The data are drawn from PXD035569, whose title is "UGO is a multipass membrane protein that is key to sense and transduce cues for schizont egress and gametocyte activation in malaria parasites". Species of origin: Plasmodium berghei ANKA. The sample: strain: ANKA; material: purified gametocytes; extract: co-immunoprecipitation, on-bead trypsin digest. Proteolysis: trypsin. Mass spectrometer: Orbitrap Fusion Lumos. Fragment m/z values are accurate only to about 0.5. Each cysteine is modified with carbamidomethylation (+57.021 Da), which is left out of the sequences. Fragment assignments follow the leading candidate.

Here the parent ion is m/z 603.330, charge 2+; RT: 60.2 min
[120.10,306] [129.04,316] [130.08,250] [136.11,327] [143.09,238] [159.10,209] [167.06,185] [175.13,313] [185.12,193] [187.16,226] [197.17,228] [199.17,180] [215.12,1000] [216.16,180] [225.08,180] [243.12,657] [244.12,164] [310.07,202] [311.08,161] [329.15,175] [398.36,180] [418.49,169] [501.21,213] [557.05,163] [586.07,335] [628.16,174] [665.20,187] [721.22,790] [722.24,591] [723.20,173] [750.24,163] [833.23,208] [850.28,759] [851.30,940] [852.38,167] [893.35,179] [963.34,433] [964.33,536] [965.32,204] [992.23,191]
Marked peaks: imm. Y (136.11) | y1 (175.13) | a2 (215.12) | b2-H2O (225.08) | b2 (243.12) | y4 (501.21) | y6 (721.22) | y7-NH3 (833.23) | y7 (850.28) | y8 (963.34)
First choice: ELIEGYNVLR
Est. probability: 0.99
Theoretical neutral mass: 1204.6452 Da
Share of listed intensity explained: 39%
Backbone bonds with an ion: 5 of 9
Source protein: Calcium-dependent protein kinase 1 (CDPK1, A0A509AHB6)
Location: 395-404